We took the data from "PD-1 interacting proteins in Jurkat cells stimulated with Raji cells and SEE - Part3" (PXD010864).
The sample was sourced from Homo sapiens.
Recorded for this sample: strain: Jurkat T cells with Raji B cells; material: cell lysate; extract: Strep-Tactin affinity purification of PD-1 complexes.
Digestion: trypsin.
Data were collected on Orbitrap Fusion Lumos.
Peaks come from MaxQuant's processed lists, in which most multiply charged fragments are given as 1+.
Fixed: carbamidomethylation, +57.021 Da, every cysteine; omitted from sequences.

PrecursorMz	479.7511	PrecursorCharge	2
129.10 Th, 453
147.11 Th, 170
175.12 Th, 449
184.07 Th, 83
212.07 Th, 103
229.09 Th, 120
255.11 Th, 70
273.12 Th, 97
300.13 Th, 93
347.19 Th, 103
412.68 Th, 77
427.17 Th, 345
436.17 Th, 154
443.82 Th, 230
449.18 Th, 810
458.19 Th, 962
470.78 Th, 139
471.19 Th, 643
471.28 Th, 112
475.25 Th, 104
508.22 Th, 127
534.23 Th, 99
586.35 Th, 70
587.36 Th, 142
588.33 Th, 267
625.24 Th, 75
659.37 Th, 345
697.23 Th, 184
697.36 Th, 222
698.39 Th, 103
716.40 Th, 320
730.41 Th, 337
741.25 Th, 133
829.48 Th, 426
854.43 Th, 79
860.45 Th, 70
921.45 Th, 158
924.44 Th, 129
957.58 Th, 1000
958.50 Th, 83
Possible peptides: {"NNAALQAEK": "99%"}
Mods: none; Elemental formula: C39H67N13O15; Precursor error: -0.3 ppm; Share of listed intensity explained: 22%; Protein: Protein Daple (CCDC88C, Q9P219); Residues: 1065-1073; Measured neutral mass: 957.488 Da; Residues whose order the peaks leave open: A7-E8
Matched peaks:
129.10 Th, 453 "y1-H2O"
147.11 Th, 170 "y1"
175.12 Th, 449 "?"
184.07 Th, 83 "?"
212.07 Th, 103 "b2-NH3"
229.09 Th, 120 "b2"
255.11 Th, 70 "?"
273.12 Th, 97 "?"
300.13 Th, 93 "b3"
347.19 Th, 103 "y3"
412.68 Th, 77 "?"
427.17 Th, 345 "?"
436.17 Th, 154 "?"
443.82 Th, 230 "?"
449.18 Th, 810 "?"
458.19 Th, 962 "?"
470.78 Th, 139 "?"
471.19 Th, 643 "?"
471.28 Th, 112 "?"
475.25 Th, 104 "y4"
508.22 Th, 127 "?"
534.23 Th, 99 "?"
586.35 Th, 70 "?"
587.36 Th, 142 "?"
588.33 Th, 267 "y5"
625.24 Th, 75 "?"
659.37 Th, 345 "y6"
697.23 Th, 184 "?"
697.36 Th, 222 "?"
698.39 Th, 103 "?"
716.40 Th, 320 "?"
730.41 Th, 337 "y7"
741.25 Th, 133 "?"
829.48 Th, 426 "?"
854.43 Th, 79 "?"
860.45 Th, 70 "?"
921.45 Th, 158 "?"
924.44 Th, 129 "?"
957.58 Th, 1000 "?"
958.50 Th, 83 "parent"